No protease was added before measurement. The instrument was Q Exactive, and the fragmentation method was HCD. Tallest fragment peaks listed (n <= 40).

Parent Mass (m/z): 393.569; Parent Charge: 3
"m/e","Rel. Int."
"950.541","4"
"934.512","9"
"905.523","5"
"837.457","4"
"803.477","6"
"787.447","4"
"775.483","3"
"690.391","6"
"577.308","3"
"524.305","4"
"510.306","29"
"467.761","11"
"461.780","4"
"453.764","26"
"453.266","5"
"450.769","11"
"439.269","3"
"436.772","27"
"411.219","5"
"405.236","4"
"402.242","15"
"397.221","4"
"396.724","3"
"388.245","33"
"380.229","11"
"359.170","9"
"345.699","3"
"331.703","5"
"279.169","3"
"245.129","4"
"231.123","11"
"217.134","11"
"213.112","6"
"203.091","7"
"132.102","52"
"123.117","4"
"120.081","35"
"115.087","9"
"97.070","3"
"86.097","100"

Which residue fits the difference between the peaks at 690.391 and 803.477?
A gap of 113.086 fits leucine or isoleucine (L/I), residue mass 113.084.

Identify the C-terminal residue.
L/I = leucine or isoleucine.

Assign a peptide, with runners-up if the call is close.
REKYLLPFL
Match probability: 0.99

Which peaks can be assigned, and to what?
86.097 immonium L/I; 120.081 immonium F; 132.102 y(1); 217.134 int(PF-CO); 245.129 int(PF); 279.169 y(2); 345.699 b(5) 2+; 397.221 b(3)-NH3; 402.242 b(6) 2+; 450.769 b(7) 2+; 524.305 b(8) 2+; 577.308 b(4); 690.391 b(5); 775.483 a(6); 803.477 b(6)